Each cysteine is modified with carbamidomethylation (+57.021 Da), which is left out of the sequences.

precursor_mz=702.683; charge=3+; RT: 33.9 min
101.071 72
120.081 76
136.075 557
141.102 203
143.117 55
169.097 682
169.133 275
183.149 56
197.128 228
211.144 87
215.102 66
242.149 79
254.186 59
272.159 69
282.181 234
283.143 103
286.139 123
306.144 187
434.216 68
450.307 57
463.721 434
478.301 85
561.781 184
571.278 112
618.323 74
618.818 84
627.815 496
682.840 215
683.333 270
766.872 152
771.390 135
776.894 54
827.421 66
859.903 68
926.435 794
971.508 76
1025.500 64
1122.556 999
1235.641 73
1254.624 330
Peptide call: AAYFTGLQPGESITVHMAGR
Assignment confidence: 0.90
Molecular formula: C93H144N26O28S
Bond coverage: 8 of 19
Species: Toxoplasma gondii
Precursor neutral mass: 2105.027 Da
Specificity: one end was not made by the enzyme
Peak assignments: 136.075 is Y immonium, 627.815 is y12 2+, 1254.624 is y12, 683.333 is y13-NH3 2+, 682.840 is y13-H2O 2+, 306.144 is b3, 771.390 is y7, 286.139 is y5 2+, 571.278 is y5, 971.508 is y9, 120.081 is F immonium, 101.071 is Q immonium, 272.159 is int. TGL, 434.216 is y4, 827.421 is y16 2+, 776.894 is y15 2+

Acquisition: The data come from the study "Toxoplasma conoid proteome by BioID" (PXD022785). The sample originates from Toxoplasma gondii RH. The study sought to identify conoid-associated proteins in Toxoplasma gondii tachyzoites by proximity biotinylation (BioID). Three apical bait proteins (SAS6L, RNG2, MORN3) were fused to the biotin ligase BirA*, and streptavidin-enriched proteins were compared with those from the untagged parental line by label-free spectral counting. The sample: strain: RH Δku80 TATi; material: tachyzoites; treatment: biotin; dose: 150 µM; time: 24 h; medium: ED1 medium in human foreskin fibroblasts; extract: streptavidin pulldown. The protease here was trypsin. The instrument in this experiment was Q Exactive.